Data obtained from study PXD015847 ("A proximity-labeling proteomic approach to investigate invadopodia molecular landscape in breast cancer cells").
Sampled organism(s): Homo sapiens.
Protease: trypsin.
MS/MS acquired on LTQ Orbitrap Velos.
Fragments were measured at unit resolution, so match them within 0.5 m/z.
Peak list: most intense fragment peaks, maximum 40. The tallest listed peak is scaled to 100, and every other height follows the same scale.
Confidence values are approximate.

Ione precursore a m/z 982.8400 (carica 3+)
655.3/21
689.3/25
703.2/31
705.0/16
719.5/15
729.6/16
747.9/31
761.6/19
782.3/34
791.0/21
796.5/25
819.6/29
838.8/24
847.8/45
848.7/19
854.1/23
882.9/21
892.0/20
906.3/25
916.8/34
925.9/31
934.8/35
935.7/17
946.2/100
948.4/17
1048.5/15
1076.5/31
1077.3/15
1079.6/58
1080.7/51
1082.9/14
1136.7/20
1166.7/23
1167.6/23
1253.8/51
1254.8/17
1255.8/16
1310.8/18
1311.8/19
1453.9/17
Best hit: [+57.0215]-KPPRPGAPGHLGSLASLSSPADSYNEGVK (speculative, 20%) or KPPRPGAPGH[+57.0215]LGSLASLSSPADSYNEGVK (speculative, 5%) or K[+57.0215]PPRPGAPGHLGSLASLSSPADSYNEGVK (speculative, 5%) or something unlisted (fair, 70%)
The doubt is over which residue is modified.
Measured neutral mass: 2945.498 Da
Ions assigned for the leading candidate:
703.2 → b14-H2O²⁺
729.6 → y22³⁺
747.9 → b15²⁺
761.6 → b7
782.3 → b16-H2O²⁺
791.0 → b16²⁺
796.5 → y7
819.6 → y16²⁺
838.8 → b17-H2O²⁺
847.8 → b17²⁺
854.1 → y17-H2O²⁺
925.9 → b19-H2O²⁺
934.8 → b19²⁺
948.4 → y19²⁺
1076.5 → b22²⁺
1079.6 → y10
1166.7 → y11
1253.8 → y12
1254.8 → y12 M+1
1453.9 → y14